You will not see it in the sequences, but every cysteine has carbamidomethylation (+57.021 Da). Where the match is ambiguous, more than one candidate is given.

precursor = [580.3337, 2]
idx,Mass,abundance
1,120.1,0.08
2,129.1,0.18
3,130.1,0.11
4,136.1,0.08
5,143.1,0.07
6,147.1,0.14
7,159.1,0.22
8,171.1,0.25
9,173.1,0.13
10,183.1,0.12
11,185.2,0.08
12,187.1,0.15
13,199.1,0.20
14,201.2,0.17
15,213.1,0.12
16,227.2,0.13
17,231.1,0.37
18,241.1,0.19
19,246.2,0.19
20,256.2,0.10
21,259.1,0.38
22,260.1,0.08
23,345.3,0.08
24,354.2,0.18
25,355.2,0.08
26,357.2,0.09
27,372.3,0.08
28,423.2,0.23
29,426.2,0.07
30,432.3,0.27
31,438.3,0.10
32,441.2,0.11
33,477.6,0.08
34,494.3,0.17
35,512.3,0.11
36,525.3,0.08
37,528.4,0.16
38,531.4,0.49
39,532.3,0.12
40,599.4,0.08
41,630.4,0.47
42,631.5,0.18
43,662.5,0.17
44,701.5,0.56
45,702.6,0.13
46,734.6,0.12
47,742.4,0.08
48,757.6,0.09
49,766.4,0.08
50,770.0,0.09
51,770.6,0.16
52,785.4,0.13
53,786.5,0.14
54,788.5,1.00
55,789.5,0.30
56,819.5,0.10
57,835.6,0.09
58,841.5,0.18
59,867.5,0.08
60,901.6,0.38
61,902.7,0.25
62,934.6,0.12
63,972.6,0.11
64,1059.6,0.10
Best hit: EELSAVVSVVK, probability 99%
PTMs: none | Elemental formula: C51H90N12O18 | Theoretical neutral mass: 1158.6496 Da | Intensity explained: 55% | Cleavages seen: 9 of 10 | Protein: Glutamine--scyllo-inositol transaminase (Nmar_1748, A9A2W7) | Species: Nitrosopumilus maritimus | Precursor neutral mass: 1158.653 Da
Peak labels:
mz,ion
147.1,y1
246.2,y2
345.3,y3
432.3,y4
531.4,y5
630.4,y6
701.5,y7
788.5,y8
901.6,y9
259.1,b2
372.3,b3
129.1,y1-H2O
241.1,b2-H2O
354.2,b3-H2O
441.2,b4-H2O
512.3,b5-H2O
231.1,a2
532.3,y5 isotope
631.5,y6 isotope
702.6,y7 isotope
789.5,y8 isotope
902.7,y9 isotope

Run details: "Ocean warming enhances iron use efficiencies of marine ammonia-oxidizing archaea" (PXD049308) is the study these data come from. Source organism: Nitrosopumilus maritimus SCM1. Experimental condition: strain: SCM1; material: whole cells; medium: trace metal clean medium with 1 mM ammonia. Proteolytic enzyme: trypsin. The experiment used Orbitrap Fusion as its mass spectrometer. The fragment scans are low resolution (about ±0.5 m/z).